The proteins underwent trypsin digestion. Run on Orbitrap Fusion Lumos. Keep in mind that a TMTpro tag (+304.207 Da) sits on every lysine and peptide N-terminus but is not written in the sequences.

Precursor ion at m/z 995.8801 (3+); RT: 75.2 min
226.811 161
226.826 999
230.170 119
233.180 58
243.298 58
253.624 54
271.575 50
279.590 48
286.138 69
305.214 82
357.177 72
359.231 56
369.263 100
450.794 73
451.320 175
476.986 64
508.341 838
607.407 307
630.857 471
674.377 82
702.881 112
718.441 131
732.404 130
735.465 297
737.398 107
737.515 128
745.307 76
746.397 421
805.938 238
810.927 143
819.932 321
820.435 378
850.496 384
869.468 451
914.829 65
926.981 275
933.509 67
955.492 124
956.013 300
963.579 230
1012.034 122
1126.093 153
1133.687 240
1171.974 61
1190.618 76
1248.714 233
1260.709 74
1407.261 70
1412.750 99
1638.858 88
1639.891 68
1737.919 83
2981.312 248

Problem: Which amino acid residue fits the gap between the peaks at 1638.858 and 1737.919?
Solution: Gap 99.061: valine (V), residue mass 99.068.

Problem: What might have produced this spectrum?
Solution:
* KYGTSDSGSFVN(+0.98)GLLDQVGK [99%]

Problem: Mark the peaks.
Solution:
286.138	int N(+0.98)GL
305.214	whole tag
357.177	int LDQ
369.263	b1^2
450.794	b2^2
451.320	y1
508.341	y2
607.407	y3
630.857	b6^2
674.377	b7^2
702.881	b8^2
718.441	y4-NH3
735.465	y4
737.398	b9-H2O^2
737.515	b1
746.397	b9^2
810.927	b10-H2O^2
819.932	b10^2
820.435	b10^2 13C
850.496	y5
869.468	b11^2
926.981	b12^2
955.492	b13^2
963.579	y6
1012.034	b14^2
1126.093	b16^2
1133.687	y8
1248.714	y9
1260.709	b6
1638.858	b10
1737.919	b11

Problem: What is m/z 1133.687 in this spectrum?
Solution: The peak at m/z 1133.687 is the ion y8, which here means the last 8 residues (GLLDQVGK), charge 1+.

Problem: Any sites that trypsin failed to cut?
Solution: 1, located after K1.